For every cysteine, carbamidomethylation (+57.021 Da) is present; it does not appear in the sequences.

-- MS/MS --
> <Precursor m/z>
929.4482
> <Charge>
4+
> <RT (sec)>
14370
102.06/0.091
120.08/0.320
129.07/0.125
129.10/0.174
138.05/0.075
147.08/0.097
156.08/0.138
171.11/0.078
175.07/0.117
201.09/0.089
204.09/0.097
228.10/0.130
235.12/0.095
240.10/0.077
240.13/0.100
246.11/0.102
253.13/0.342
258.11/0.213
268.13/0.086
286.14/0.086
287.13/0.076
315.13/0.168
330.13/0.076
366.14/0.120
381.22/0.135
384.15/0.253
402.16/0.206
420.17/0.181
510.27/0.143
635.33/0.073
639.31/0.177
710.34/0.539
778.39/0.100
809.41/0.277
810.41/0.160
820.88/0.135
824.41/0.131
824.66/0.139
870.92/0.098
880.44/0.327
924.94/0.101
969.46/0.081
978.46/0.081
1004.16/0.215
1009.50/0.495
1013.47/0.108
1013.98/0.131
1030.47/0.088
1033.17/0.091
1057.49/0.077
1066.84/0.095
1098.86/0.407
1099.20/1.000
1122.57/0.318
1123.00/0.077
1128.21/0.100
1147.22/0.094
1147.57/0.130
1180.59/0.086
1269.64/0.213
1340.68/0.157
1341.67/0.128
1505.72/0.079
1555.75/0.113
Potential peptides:
* SSTGSPTSPLNAEKLESEEDVSQAFLEAVAEEKPH as its M+1 isotope | 85%
* something else | 15%
Modified residues: none
Molecular formula: C158H249N41O62
Explained intensity: 68%
Protein match: Myosin light chain kinase, smooth muscle (MYLK, Q15746)
Protein positions: 1772-1806
Precursor neutral mass: 3713.764 Da (M+1 peak)
Order taken from the database: T3-S5, P6-D20, S22-Q23
Labelled peaks: y1 +H (156.08) | y2 +P (253.13) | y3 +K (381.22) | y4 +E (510.27) | y5 +E (639.31) | y6 +A (710.34) | y7 +V (809.41) | y8 +A (880.44) | y9 +E (1009.50) | y10 +L (1122.57) | y11 +F (1269.64) | y11 2+ (635.33) | y12 +A (1340.68) | y14 2+ +SQ (778.39) | y30 3+ (1098.86) | b2 +SS (175.07) | b5 +TGS (420.17) | b20 2+ (1030.47) | y2-H2O (235.12) | b3-H2O (258.11) | b4-H2O (315.13) | b5-H2O (402.16) | a2 (147.08) | p-NH3 4+ (924.94) | int. AV (171.11) | int. AE (201.09) | int. STG-H2O (228.10) | int. STG (246.11) | int. SPT-H2O (268.13) | int. SPT (286.14) | int. SQA (287.13) | int. AEE (330.13) | imm. E (102.06) | imm. F (120.08) | y30 3+ 13C (1099.20)

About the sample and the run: The biological source of the sample is Homo sapiens. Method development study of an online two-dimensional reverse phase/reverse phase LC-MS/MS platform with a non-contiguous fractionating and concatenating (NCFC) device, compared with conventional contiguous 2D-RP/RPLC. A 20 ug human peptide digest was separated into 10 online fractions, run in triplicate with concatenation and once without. Sample conditions: fraction: 01. Fragmentation used: HCD.